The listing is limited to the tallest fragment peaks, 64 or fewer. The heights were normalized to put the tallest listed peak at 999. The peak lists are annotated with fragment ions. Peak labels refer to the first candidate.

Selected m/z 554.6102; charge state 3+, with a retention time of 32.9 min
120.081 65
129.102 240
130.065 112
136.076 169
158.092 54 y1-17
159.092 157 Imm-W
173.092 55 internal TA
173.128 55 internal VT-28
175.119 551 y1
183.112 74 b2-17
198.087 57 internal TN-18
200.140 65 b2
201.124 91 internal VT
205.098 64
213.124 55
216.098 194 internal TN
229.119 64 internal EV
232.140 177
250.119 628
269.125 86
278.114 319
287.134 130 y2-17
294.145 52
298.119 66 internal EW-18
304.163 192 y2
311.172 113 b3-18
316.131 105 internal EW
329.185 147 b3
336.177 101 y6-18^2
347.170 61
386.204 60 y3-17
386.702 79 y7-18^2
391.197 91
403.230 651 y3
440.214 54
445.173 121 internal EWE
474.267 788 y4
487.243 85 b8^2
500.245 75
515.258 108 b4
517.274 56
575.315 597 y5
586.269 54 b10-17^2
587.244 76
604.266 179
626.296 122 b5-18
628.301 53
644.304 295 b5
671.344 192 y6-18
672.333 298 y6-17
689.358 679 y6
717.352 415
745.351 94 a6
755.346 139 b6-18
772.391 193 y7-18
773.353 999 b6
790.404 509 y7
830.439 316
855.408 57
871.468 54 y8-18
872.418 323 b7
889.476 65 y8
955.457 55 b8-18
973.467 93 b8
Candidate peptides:
1) KAEWEEVTNTAVER (confidence 99%)
Calculated mass: 1660.8057 Da
Precursor mass error: +1.9 ppm
Explained intensity: 72%
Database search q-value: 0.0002
Order not shown by the fragments: K1-A2

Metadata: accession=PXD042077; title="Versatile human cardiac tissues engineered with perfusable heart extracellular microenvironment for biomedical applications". The biological source of the sample is Sus scrofa domesticus. The sample: material: decellularized heart extracellular matrix hydrogel. The sample was digested using trypsin. MS2 spectra: HCD, acquired on Q Exactive HF.